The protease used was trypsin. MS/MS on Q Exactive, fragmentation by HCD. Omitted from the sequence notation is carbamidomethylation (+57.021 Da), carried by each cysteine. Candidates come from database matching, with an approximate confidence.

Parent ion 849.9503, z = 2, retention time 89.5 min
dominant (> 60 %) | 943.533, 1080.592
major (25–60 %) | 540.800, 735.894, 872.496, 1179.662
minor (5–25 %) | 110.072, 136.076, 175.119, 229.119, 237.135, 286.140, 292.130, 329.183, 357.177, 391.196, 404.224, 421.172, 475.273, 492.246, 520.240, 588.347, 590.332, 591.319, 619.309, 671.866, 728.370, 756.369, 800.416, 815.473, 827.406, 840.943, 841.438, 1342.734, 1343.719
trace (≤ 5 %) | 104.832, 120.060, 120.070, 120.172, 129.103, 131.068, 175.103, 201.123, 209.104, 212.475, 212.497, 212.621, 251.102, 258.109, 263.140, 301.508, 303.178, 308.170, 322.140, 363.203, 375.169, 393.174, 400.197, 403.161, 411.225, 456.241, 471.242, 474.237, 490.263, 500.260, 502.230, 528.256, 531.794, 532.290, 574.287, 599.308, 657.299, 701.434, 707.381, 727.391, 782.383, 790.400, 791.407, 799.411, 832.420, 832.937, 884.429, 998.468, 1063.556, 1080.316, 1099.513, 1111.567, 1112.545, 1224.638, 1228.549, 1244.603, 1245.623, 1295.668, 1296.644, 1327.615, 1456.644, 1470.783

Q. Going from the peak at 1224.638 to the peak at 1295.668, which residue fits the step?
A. Difference 71.030, in line with alanine (A) (residue mass 71.037).

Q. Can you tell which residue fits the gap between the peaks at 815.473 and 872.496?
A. The residue mass of glycine (G) is 57.021, which matches the gap of 57.023.

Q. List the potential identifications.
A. VEGAYVHAGNILATQR [0.99]

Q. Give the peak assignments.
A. imm(H) = 110.072; imm(Y) = 136.076; y1 = 175.119; a2 = 201.123; int. HA = 209.104; b2 = 229.119; int. VH = 237.135; int. EGA = 258.109; int. YV = 263.140; b3 = 286.140; int. GAY = 292.130; y2 = 303.178; int. VHA = 308.170; a4 = 329.183; b4 = 357.177; int. GAYV = 391.196; int. YVH = 400.197; y3 = 404.224; int. EGAY = 421.172; a5 = 492.246; b5-18 = 502.230; b5 = 520.240; y10-18(2+) = 531.794; y10-17(2+) = 532.290; y10(2+) = 540.800; y5 = 588.347; y11(2+) = 590.332; a6 = 591.319; b6 = 619.309; y12(2+) = 671.866; y6 = 701.434; y13(2+) = 707.381; a7 = 728.370; y14(2+) = 735.894; b7 = 756.369; y15-18(2+) = 791.407; a8 = 799.411; y15(2+) = 800.416; y7 = 815.473; b8 = 827.406; parent-18(2+) = 840.943; parent-17(2+) = 841.438; y8 = 872.496; b9 = 884.429; y9 = 943.533; b10 = 998.468; y10-17 = 1063.556; y10 = 1080.592; y11 = 1179.662; b12 = 1224.638; b13 = 1295.668; y12 = 1342.734; y14 = 1470.783